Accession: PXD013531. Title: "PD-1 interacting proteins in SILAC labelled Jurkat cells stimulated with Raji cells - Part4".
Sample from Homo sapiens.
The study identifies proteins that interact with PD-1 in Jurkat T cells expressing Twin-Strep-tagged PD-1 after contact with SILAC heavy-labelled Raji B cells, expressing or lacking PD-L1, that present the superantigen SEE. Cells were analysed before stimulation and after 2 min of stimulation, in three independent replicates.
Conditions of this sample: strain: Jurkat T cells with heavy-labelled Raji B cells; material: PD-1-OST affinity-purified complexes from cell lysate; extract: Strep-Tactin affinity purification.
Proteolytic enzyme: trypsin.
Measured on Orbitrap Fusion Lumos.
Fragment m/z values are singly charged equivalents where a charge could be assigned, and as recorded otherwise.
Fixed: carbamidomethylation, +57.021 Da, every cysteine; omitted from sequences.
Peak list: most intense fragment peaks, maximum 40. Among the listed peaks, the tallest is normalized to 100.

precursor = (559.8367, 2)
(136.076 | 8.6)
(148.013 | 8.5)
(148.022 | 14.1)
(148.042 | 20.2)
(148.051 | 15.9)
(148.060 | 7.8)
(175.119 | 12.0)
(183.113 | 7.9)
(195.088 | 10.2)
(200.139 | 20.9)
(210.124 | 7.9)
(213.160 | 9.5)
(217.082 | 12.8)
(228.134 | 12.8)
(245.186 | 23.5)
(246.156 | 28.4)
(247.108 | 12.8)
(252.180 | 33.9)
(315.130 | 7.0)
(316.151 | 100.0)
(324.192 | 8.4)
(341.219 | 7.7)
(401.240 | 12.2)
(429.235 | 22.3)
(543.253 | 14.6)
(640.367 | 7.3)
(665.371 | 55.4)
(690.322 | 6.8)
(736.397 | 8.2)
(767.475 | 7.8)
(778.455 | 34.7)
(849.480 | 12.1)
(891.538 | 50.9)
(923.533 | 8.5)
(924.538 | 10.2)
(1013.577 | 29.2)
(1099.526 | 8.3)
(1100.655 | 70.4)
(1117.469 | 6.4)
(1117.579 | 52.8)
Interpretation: QVLLGDQIPK(+8) [0.85] or another sequence or form [0.15]
Modified residues: a heavy SILAC label on K10; Chemical formula: C44[13C]6H87N11[15N]2O15; Bond coverage: 4 of 9; Protein's organism: Homo sapiens; Observed mass: 1117.659 Da; Order not fixed by the main ion series: Q1-V2, G5-I8, P9-K10
Fragment ions: 665.37 is y6+; 891.54 is y8+; 778.46 is y7+; 252.18 is y2+; 200.14 is a2+; 228.13 is b2+; 849.48 is b8-H2O+; 324.19 is b3-NH3+; 736.40 is b7-H2O+; 210.12 is b2-H2O+; 341.22 is b3+